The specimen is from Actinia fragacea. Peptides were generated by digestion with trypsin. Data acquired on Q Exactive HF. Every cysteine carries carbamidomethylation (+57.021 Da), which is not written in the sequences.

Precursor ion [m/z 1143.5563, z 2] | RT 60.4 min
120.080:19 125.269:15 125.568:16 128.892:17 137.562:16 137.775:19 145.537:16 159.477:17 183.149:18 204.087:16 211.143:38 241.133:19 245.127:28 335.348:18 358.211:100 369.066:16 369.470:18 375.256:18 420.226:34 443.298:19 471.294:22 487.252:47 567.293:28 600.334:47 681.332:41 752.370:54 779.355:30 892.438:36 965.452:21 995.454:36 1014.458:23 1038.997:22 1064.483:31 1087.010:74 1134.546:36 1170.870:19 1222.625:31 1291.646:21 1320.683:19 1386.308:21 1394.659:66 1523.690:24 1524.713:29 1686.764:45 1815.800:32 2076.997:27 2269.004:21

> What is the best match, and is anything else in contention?
LPFIEYEGDKVQDANFCIK (99%)

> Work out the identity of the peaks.
120.080 [immonium F]; 183.149 [a2]; 211.143 [b2]; 245.127 [int. PF]; 358.211 [b3]; 420.226 [y3]; 443.298 [a4]; 471.294 [b4]; 487.252 [int. PFIE]; 567.293 [y4]; 600.334 [b5]; 681.332 [y5]; 752.370 [y6]; 779.355 [int. PFIEYE]; 892.438 [b7]; 995.454 [y8]; 1064.483 [b9]; 1087.010 [y18²⁺]; 1134.546 [prec-H2O²⁺]; 1222.625 [y10]; 1291.646 [b11]; 1394.659 [y12]; 1523.690 [y13]; 1686.764 [y14]; 1815.800 [y15]

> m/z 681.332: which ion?
That peak, m/z 681.332, is y5: the last 5 residues (NFCIK), charge 1+.

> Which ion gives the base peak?
The peak at m/z 358.211 belongs to b3, i.e. the first 3 residues (LPF), charge 1+.